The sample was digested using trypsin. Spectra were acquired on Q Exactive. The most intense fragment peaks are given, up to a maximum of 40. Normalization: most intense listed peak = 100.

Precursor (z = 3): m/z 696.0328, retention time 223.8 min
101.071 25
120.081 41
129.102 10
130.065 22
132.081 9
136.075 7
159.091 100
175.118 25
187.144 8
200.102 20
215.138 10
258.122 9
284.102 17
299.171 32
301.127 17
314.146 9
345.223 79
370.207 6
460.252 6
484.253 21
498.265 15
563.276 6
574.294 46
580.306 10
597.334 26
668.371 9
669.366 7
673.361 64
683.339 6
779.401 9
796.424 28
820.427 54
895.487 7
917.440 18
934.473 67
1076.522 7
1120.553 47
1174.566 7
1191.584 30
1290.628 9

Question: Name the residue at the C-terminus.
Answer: Arginine, written R.

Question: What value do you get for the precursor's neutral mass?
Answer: Neutral mass = 3 × (m/z − 1.00728) = 2085.077 Da.

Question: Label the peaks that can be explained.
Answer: 159.091 Imm-W | 345.223 y3 | 934.473 y8 | 673.361 y6 | 820.427 y7 | 1120.553 y9 | 574.294 y5 | 120.081 Imm-F | 299.171 b3 | 1191.584 y10 | 796.424 b8 | 597.334 b6 | 101.071 Imm-Q | 175.118 y1 | 484.253 b5 | 200.102 int. AQ | 917.440 y8-NH3 | 301.127 int. WN | 580.306 b6-NH3 | 258.122 int. AW | 779.401 b8-NH3 | 668.371 b7 | 314.146 int. AQN | 895.487 b9 | 1174.566 y10-NH3 | 370.207 int. NALA | 460.252 y4

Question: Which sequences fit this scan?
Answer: VAQNALAQVAWNFVNDGLR (secure)